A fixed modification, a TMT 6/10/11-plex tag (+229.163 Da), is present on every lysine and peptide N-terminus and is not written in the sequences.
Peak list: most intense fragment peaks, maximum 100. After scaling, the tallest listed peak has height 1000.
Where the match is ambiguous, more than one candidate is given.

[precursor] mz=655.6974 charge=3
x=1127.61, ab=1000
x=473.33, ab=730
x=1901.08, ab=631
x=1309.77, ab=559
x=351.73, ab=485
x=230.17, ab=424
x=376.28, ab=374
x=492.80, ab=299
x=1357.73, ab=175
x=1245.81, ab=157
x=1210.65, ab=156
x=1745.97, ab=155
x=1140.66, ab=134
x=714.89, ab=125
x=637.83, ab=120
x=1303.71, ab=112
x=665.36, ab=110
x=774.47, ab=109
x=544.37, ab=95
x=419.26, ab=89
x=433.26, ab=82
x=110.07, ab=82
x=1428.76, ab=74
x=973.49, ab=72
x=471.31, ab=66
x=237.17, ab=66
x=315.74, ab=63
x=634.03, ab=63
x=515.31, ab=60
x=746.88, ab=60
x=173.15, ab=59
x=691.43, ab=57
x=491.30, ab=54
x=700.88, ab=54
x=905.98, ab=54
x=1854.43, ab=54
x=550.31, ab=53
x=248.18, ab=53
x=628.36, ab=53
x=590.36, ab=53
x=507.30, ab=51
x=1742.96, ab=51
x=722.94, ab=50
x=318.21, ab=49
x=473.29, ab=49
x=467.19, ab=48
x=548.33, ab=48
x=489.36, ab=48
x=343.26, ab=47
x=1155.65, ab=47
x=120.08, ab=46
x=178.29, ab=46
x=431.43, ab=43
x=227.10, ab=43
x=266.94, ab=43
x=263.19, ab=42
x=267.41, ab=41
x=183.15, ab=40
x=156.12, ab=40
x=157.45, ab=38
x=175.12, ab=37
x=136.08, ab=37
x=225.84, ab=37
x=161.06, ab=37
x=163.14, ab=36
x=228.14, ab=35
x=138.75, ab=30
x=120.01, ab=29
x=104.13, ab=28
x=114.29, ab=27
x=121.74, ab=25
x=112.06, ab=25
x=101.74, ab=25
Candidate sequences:
1. KDYFDM(+15.99)FAPK [99%]
Calculated mass: 1964.0686 Da
Mass error: +0.9 ppm
Backbone bonds with an ion: 7 of 9
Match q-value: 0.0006
Residues whose order the peaks leave open: K1-D2, F4-D5
What each peak is: immonium F 120.08, immonium Y 136.08, whole tag 230.17, y2 2+ 237.17, b2 2+ 351.73, y1 376.28, b3 2+ 433.26, y2 473.33, y3 544.37, b6 2+ 637.83, y4 691.43, b8 2+ 746.88, y5-CH4SO 774.47, b5 1127.61, b6-CH4SO 1210.65, b7-CH4SO 1357.73, b8-CH4SO 1428.76

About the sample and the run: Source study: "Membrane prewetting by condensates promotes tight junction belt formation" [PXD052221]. The sample is from Canis lupus familiaris. The sample: strain: MDCK-II. The proteins were cleaved with trypsin. Data acquired on Orbitrap Fusion Lumos.